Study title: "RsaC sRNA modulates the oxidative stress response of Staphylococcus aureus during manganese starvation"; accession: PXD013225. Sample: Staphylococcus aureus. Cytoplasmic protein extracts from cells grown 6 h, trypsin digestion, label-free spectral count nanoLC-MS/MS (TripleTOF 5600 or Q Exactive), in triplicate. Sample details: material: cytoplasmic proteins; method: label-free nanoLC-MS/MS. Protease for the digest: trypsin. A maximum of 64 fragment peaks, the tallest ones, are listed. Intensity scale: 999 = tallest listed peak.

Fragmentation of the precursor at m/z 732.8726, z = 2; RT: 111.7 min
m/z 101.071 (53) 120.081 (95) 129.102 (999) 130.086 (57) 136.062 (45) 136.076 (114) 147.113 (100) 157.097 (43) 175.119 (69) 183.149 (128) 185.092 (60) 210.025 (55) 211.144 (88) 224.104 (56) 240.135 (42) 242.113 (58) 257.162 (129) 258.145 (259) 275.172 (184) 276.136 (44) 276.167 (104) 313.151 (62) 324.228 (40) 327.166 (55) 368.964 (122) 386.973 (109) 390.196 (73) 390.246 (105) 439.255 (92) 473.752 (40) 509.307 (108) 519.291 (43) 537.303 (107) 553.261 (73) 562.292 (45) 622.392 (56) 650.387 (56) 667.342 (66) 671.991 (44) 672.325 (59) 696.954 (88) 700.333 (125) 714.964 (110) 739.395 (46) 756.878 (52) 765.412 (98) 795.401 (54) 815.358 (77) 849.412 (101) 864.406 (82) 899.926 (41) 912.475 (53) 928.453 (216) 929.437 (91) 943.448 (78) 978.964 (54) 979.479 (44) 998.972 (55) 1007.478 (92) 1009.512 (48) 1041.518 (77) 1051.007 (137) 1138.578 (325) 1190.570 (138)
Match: [Gln->pyro-Glu]-QSKPILDFYDQK 99%
Modifications: cyclisation to pyroglutamate on the N-terminus | Chemical formula: C68H101N15O21 | Calculated monoisotopic mass: 1463.7296 Da | Intensity explained: 56% | Cleavages seen: 9 of 11 | From protein: Adenylate kinase (adk, P65201) | Species: Staphylococcus aureus | Stretches of unproven order: Q1-K3
Fragment ions:
147.113 y1
275.172 y2
390.196 y3
553.261 y4
700.333 y5
815.358 y6
1041.518 y8
1138.578 y9
327.166 b3
537.303 b5
650.387 b6
765.412 b7
912.475 b8
1190.570 b10
129.102 y1-H2O
130.086 y1-NH3
257.162 y2-H2O
258.145 y2-NH3
519.291 b5-H2O
509.307 a5
622.392 a6
324.228 internal PIL
439.255 internal PILD
101.071 Q immonium
120.081 F immonium
136.076 Y immonium